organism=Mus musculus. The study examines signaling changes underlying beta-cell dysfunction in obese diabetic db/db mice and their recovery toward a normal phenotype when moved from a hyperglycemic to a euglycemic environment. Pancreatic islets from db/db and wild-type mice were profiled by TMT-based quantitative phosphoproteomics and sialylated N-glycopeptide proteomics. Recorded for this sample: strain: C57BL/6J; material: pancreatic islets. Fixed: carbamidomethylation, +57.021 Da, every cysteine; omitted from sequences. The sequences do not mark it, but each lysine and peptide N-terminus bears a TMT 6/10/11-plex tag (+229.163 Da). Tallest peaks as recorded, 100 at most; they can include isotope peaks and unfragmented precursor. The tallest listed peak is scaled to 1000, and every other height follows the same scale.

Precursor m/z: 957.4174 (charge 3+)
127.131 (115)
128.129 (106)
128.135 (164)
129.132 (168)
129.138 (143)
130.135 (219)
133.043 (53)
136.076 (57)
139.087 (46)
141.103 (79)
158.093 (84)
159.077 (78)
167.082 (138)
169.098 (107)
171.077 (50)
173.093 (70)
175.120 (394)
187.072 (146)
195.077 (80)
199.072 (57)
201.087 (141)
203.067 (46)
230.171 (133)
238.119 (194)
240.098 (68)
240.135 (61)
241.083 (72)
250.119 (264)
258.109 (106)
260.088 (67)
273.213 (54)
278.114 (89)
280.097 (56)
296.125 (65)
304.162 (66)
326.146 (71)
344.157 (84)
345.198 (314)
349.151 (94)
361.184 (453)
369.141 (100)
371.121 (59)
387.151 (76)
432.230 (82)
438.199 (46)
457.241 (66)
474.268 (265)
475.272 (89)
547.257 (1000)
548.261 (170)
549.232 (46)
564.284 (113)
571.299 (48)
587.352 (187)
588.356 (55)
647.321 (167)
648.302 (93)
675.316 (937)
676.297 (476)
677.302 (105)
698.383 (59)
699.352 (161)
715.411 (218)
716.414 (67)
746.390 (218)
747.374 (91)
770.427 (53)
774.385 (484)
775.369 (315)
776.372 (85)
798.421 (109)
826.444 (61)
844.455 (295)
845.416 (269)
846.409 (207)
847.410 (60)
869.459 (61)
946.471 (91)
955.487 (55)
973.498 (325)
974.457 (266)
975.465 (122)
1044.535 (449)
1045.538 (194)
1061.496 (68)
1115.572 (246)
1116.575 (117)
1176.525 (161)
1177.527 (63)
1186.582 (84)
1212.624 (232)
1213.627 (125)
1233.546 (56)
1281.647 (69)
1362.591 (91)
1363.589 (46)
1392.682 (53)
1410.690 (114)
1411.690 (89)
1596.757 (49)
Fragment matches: y1 at 175.120; y2 at 304.162; y3 at 361.184; y4 at 474.268; y5 at 587.352; y6 at 715.411; y7 at 844.455; y8 at 973.498; y9 at 1044.535; y10 at 1115.572; y11 at 1212.624; b1 at 345.198; b2 at 432.230; b3 at 547.257; b4 at 675.316; b5 at 774.385; b6 at 845.416; b7 at 974.457; b8 at 1061.496; b9 at 1176.525; b10 at 1233.546; b11 at 1362.591; y1-NH3 at 158.093; y3-NH3 at 344.157; y4-NH3 at 457.241; y6-NH3 at 698.383; y7-H2O at 826.444; y8-H2O at 955.487; y12-H3PO4 at 1281.647; y13-H3PO4 at 1410.690; y15-H3PO4 at 1596.757; a4 at 647.321; a5 at 746.390; a7 at 946.471; PA-CO internal at 141.103; GE-CO internal at 159.077; PA internal at 169.098; AQ[+0.9840]-CO internal at 173.093; GE internal at 187.072; AQ[+0.9840] internal at 201.087; SD internal at 203.067; EQ-H2O internal at 240.098; PAA internal at 240.135; EQ internal at 258.109; SDG internal at 260.088; EEQ-H2O internal at 369.141; EEQ internal at 387.151; cleaved tag at 230.171; reporter at 127.131; reporter at 128.129; reporter at 128.135; reporter at 129.132; reporter at 129.138; reporter at 130.135; y4 isotope at 475.272; b3 isotope at 548.261; y5 isotope at 588.356; y6 isotope at 716.414; b6 isotope at 846.409; b6 2nd isotope at 847.410; b7 isotope at 975.465; y9 isotope at 1045.538; y10 isotope at 1116.575; b9 isotope at 1177.527; y11 isotope at 1213.627; b11 isotope at 1363.589; y13-H3PO4 isotope at 1411.690
Best hit: DSDQVAQ[+0.9840]SDGEES[+79.9663]PAAEEQLLGER
ID confidence: moderate, 65%
Runners-up: DSDQ[+0.9840]VAQSDGEES[+79.9663]PAAEEQLLGER [very low, 30%]